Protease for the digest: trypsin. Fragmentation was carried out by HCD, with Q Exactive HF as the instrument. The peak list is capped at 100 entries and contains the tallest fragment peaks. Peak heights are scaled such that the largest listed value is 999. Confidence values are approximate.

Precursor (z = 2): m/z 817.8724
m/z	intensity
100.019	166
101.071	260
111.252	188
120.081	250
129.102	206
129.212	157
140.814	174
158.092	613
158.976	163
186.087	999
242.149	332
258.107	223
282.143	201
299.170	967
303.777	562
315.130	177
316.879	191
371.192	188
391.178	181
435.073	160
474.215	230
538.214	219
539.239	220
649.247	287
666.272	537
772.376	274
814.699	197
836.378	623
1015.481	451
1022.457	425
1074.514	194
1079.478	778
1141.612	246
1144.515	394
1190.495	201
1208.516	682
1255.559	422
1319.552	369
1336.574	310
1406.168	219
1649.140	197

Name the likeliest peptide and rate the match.
* NALQEGWGIQM(+15.99)DEK (high)

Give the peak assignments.
* 101.071 = immonium Q
* 129.102 = y1-H2O+
* 158.092 = a2+
* 186.087 = b2+
* 242.149 = int. LQ
* 258.107 = int. QE
* 282.143 = b3-NH3+
* 299.170 = b3+
* 315.130 = int. QEG
* 371.192 = int. LQE
* 391.178 = y3+
* 474.215 = y4-CH4SO+
* 538.214 = y4+
* 539.239 = b5-NH3+
* 649.247 = y5-NH3+
* 666.272 = y5+
* 772.376 = y7-CH4SO+
* 836.378 = y7+
* 1015.481 = y9-CH4SO+
* 1022.457 = y8+
* 1079.478 = y9+
* 1144.515 = y10-CH4SO+
* 1208.516 = y10+
* 1319.552 = y11-NH3+
* 1336.574 = y11+